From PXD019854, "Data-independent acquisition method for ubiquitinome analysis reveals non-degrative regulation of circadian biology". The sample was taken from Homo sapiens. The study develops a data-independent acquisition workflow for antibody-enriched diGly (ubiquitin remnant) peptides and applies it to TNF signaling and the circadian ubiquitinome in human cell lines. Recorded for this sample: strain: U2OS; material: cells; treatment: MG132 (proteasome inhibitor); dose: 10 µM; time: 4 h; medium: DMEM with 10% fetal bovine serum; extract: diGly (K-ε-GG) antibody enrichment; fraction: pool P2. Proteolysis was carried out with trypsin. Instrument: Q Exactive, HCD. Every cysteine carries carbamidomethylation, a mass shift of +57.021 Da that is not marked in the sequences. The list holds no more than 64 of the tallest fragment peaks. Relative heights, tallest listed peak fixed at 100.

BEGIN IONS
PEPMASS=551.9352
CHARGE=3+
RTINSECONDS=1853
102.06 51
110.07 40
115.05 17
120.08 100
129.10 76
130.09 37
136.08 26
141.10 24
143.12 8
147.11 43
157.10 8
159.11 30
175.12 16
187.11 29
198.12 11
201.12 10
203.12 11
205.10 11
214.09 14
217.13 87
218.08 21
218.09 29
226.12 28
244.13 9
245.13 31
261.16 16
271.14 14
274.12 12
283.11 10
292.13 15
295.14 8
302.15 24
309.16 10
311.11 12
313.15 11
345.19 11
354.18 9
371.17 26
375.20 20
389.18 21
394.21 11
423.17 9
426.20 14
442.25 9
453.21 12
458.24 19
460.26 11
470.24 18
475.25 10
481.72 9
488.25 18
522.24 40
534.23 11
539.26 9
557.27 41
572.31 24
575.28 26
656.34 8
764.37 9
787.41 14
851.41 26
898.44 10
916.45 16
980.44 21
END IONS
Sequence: PFGSVSVESK[GG]M[Oxidation]NNK
ID confidence: secure
Chemical formula: C69H112N20O25S | Calculated mass: 1652.7828 Da | Protein: FAST kinase domain-containing protein 2, mitochondrial (FASTKD2, Q9NYY8) | Residues: 7-20 | Species: Homo sapiens | Order taken from the database: P1-F2
Interpreted peaks: imm F 120.08, a2 217.13, y1-H2O 129.10, imm E 102.06, y1 147.11, b6-H2O 557.27, y4 522.24, y1-NH3 130.09, b2 245.13, int. SV-CO 159.11, int. SV 187.11, b4-H2O 371.17, b6 575.28, y6 851.41, b3 302.15, b4 389.18, y7 980.44, y3 375.20, y4-CH4SO 458.24, b5 488.25, b5-H2O 470.24, y2 261.16, y7-CH4SO 916.45, int. FGS 292.13, y6++ 426.20, y6-CH4SO 787.41, int. FGS-H2O 274.12, int. FG 205.10, y6-CH4SO++ 394.21, a5 460.26, y5 764.37, y7-H2O++ 481.72, y2-NH3 244.13, b7-H2O 656.34